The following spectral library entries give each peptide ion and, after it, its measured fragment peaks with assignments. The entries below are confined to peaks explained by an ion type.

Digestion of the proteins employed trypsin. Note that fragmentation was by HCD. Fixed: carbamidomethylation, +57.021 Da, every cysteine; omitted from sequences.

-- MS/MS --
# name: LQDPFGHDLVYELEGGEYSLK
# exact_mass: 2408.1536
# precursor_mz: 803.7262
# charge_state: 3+
Peak m/z & height & assignment \\
147.113 & 100 & y1 \\
215.139 & 91 & EL-CO internal \\
225.123 & 158 & b2-NH3 \\
242.150 & 240 & b2 \\
243.133 & 84 & EL internal \\
244.093 & 191 & QD internal \\
260.197 & 104 & y2 \\
265.118 & 157 & YE-CO internal \\
293.113 & 305 & YE internal \\
347.229 & 208 & y3 \\
357.177 & 197 & b3 \\
498.251 & 114 & y9++ \\
510.293 & 249 & y4 \\
512.242 & 59 & b9++ \\
554.234 & 202 & PFGHD internal \\
639.331 & 85 & y5 \\
667.321 & 171 & PFGHDL internal \\
696.355 & 172 & y6 \\
753.377 & 1000 & y7 \\
864.407 & 188 & y8-H2O \\
882.419 & 843 & y8 \\
893.386 & 62 & b8-NH3 \\
910.402 & 173 & b8 \\
995.502 & 537 & y9 \\
1023.488 & 293 & b9 \\
1027.000 & 71 & y18++ \\
1027.501 & 113 & y18++ 13C \\
1084.513 & 68 & y19++ \\
1094.563 & 74 & a10 \\
1106.539 & 85 & y10-H2O \\
1122.558 & 482 & b10 \\
1124.553 & 360 & y10 \\
1285.623 & 127 & b11 \\
1286.621 & 131 & b11 13C \\
1287.612 & 375 & y11 \\
1386.674 & 68 & y12 \\
1387.676 & 72 & y12 13C \\
1414.659 & 174 & b12 \\
Confidence: 99%

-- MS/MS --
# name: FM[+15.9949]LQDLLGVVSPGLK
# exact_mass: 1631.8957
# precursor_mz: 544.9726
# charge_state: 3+
Peak m/z & height & assignment \\
147.113 & 31 & y1 \\
155.082 & 57 & PG internal \\
157.097 & 57 & GV internal \\
159.114 & 19 & y3++ \\
171.112 & 21 & LG internal \\
187.107 & 31 & VS internal \\
242.113 & 68 & SPG internal \\
260.197 & 54 & y2 \\
268.165 & 111 & PGL internal \\
286.177 & 42 & VVS internal \\
295.110 & 212 & b2 \\
317.219 & 47 & y3 \\
357.177 & 114 & LQD internal \\
408.197 & 172 & b3 \\
414.271 & 1000 & y4 \\
501.302 & 526 & y5 \\
504.212 & 49 & M[+15.9949]LQD internal \\
536.255 & 49 & b4 \\
582.359 & 52 & y6-H2O \\
600.370 & 584 & y6 \\
634.253 & 50 & b5-NH3 \\
651.280 & 405 & b5 \\
699.441 & 116 & y7 \\
700.362 & 41 & b6-CH4SO \\
736.372 & 54 & a6 \\
756.461 & 876 & y8 \\
764.365 & 160 & b6 \\
869.545 & 57 & y9 \\
Confidence: 99%